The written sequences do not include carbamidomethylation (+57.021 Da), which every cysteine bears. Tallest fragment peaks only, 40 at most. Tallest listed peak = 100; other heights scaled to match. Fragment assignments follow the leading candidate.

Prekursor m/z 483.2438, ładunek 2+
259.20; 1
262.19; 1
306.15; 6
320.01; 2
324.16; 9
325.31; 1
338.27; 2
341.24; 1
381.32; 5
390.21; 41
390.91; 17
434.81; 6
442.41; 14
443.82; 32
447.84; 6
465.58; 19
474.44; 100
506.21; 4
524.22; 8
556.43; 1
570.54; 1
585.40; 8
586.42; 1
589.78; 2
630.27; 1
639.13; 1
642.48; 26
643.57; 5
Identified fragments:
442.41: y4
585.40: y5 +E[Methyl]
642.48: y6 +G
390.21: y7²⁺ +H
447.84: y8²⁺ +D
324.16: b3 +ADH
381.32: b4 +G
524.22: b5 +E[Methyl]
306.15: b3-H2O
506.21: b5-H2O
474.44: precursor-H2O²⁺
586.42: y5 iso1
643.57: y6 iso1
Peptide: ADHGE[Methyl]PIGR
Confidence in the match: 0.90
Alternatives: nothing close
Formula: C40H64N14O14; Calculated mass: 964.4726 Da; Backbone bonds with an ion: 5 of 8; Observed mass: 964.473 Da; Residues whose order the peaks leave open: P6-R9

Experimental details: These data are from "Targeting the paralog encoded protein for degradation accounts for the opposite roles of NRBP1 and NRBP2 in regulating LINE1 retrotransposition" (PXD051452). Organism of origin: Homo sapiens. The sample: strain: MCF-7; material: cells; extract: immunoprecipitate, in-gel trypsin digest. enzyme=trypsin. Fragments were measured at unit resolution, so match them within 0.5 m/z.